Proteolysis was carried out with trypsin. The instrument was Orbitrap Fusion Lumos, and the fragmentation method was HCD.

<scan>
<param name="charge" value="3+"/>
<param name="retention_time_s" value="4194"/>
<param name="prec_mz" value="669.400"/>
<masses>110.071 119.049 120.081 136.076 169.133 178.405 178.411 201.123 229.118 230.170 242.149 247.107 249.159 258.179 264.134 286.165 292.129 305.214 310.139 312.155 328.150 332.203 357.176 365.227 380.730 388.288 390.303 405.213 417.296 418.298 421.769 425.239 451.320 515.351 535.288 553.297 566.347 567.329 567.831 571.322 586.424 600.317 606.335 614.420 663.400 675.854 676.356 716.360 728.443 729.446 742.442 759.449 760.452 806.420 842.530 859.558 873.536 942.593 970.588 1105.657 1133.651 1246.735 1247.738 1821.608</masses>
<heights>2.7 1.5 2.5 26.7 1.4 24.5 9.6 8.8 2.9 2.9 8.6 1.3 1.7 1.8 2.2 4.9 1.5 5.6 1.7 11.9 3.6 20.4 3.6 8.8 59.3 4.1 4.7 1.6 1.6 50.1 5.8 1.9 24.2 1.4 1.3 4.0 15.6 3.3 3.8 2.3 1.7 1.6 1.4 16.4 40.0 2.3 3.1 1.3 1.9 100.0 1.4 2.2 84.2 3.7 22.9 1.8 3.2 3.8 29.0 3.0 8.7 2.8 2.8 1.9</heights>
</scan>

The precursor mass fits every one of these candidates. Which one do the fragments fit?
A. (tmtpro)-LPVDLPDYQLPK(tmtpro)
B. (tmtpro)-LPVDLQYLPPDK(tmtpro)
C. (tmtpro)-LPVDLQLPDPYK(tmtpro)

B, peptide (tmtpro)-LPVDLQYLPPDK(tmtpro). Matched b and y ions stand at 6 for A, 15 for B and 7 for C.

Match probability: 99%
What each peak is:
m/z 136.076: imm. Y
m/z 201.123: internal DL-CO
m/z 229.118: internal DL
m/z 242.149: internal LQ
m/z 264.134: internal QY-CO
m/z 292.129: internal QY
m/z 305.214: cleaved tag
m/z 310.139: internal PPD
m/z 312.155: internal PVD
m/z 332.203: y3²⁺
m/z 357.176: internal DLQ
m/z 380.730: y4²⁺
m/z 390.303: a1
m/z 405.213: internal LQY
m/z 418.298: b1
m/z 425.239: internal PVDL
m/z 451.320: y1
m/z 515.351: b2
m/z 553.297: internal PVDLQ
m/z 566.347: y2
m/z 586.424: a3
m/z 614.420: b3
m/z 663.400: y3
m/z 716.360: internal PVDLQY
m/z 729.446: b4
m/z 742.442: y4-H2O
m/z 760.452: y4
m/z 842.530: b5
m/z 873.536: y5
m/z 942.593: a6
m/z 970.588: b6
m/z 1105.657: a7
m/z 1133.651: b7
m/z 1246.735: b8
m/z 1247.738: b8+i